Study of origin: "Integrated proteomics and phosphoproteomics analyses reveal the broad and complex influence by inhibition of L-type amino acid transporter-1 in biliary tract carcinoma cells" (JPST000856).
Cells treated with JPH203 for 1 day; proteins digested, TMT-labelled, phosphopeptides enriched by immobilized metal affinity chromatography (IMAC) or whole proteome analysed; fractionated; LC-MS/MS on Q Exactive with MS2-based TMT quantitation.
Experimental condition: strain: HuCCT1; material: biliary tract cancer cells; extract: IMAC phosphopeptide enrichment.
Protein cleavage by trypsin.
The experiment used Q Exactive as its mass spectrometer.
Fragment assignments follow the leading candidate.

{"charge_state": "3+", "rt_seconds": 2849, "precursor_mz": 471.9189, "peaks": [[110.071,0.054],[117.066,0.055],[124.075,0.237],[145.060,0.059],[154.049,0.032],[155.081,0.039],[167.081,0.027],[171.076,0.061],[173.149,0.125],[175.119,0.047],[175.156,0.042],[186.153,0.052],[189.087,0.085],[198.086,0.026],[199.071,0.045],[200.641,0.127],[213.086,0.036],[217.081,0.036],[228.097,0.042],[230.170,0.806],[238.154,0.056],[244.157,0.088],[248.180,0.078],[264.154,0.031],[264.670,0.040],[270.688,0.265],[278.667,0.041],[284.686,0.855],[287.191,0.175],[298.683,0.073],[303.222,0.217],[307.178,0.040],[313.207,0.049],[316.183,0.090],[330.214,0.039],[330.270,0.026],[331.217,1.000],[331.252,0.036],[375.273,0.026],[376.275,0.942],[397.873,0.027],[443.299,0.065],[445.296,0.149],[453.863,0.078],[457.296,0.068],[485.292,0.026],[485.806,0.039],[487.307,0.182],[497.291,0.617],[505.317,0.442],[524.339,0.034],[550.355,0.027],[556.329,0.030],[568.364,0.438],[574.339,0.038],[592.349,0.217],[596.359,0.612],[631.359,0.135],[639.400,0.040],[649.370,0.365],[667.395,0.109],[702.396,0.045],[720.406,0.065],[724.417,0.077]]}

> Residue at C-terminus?
Lysine [K].

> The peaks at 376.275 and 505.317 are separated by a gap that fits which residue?
A difference of 129.042 is observed; it matches glutamate (E), residue mass 129.043.

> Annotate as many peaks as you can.
376.28 = y1, 505.32 = y2, 592.35 = y3, 649.37 = y4, 720.41 = y5, 331.22 = b1, 487.31 = y2-H2O, 244.16 = y2-H2O(2+), 574.34 = y3-H2O, 631.36 = y4-H2O, 316.18 = y4-H2O(2+), 702.40 = y5-H2O, 497.29 = b3-H3PO4, 596.36 = b4-H3PO4, 667.40 = b5-H3PO4, 724.42 = b6-H3PO4, 303.22 = a1, 117.07 = internal-GS-CO, 145.06 = internal-GS, 189.09 = internal-SE-CO, 199.07 = internal-SE-H2O, 217.08 = internal-SE, 230.17 = tag ion

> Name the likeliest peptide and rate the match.
[+229.1629]-TPS[+79.9663]VAGSEK[+229.1629]
Conf.: 0.98
Alternative assignments: none found

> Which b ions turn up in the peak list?
b1.